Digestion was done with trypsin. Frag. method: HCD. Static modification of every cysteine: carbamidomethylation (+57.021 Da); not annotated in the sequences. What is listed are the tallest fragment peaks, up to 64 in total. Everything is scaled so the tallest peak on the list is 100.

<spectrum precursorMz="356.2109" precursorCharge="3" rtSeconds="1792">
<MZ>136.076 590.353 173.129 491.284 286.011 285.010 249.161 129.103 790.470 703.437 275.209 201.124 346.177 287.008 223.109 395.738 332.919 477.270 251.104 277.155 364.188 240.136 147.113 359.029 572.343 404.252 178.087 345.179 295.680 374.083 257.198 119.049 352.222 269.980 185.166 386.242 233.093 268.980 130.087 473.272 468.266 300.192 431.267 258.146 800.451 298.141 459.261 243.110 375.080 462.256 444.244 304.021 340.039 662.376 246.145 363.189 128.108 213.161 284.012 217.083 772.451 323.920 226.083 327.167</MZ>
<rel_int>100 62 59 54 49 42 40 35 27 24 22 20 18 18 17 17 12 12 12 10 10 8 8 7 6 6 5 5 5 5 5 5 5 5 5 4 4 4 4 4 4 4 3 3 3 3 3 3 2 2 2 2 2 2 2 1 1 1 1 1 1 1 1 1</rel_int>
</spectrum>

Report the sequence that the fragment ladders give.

At charge 3+, a precursor m/z of 356.2109 gives a neutral mass of 1065.611 Da.

From the C-terminus, the y series, with water plus one proton (19.018) as its origin:
y1 147.113: +128.095 = K
y2 275.209: +128.096 = K
y3 404.252: +129.043 = E
y4 491.284: +87.032 = S
y5 590.353: +99.069 = V
y6 703.437: +113.084 = L/I
y7 790.470: +87.033 = S
Delta mass, final y ion to intact peptide (MH+): 276.15 = a mass that would fit L/I + Y

From a start of one proton (1.007), the b ions read from the N-terminal end:
b2 277.155: +276.148 = a mass that would fit L/I + Y
b3 364.188: +87.033 = S
b4 477.270: +113.082 = L/I

Combined: (276.148 Da)SLVSEKK. These steps give only the mass of each gap. I and L are not distinguished.

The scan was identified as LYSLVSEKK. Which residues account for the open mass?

276.148: LY, 276.147 by calculation
Its calculated mass is 1065.607 Da, and the precursor gives 1065.611.

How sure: confident, 99%
Peak labels:
129.10 → y1-H2O
130.09 → y1-NH3
136.08 → imm. Y
147.11 → y1
173.13 → internal SL-CO
185.17 → internal LV-CO
201.12 → internal SL
213.16 → internal LV
217.08 → internal SE
223.11 → internal YS-CO
233.09 → internal YS-H2O
240.14 → internal EK-H2O
246.15 → y4^2+
249.16 → a2
251.10 → internal YS
257.20 → y2-H2O
258.15 → internal EK
275.21 → y2
277.16 → b2
295.68 → y5^2+
300.19 → internal SLV
327.17 → internal SEK-H2O
345.18 → internal SEK
346.18 → b3-H2O
352.22 → y6^2+
364.19 → b3
386.24 → y3-H2O
395.74 → y7^2+
404.25 → y3
444.24 → internal VSEK
459.26 → b4-H2O
468.27 → y8-H2O^2+
473.27 → y4-H2O
477.27 → b4
491.28 → y4
572.34 → y5-H2O
590.35 → y5
703.44 → y6
790.47 → y7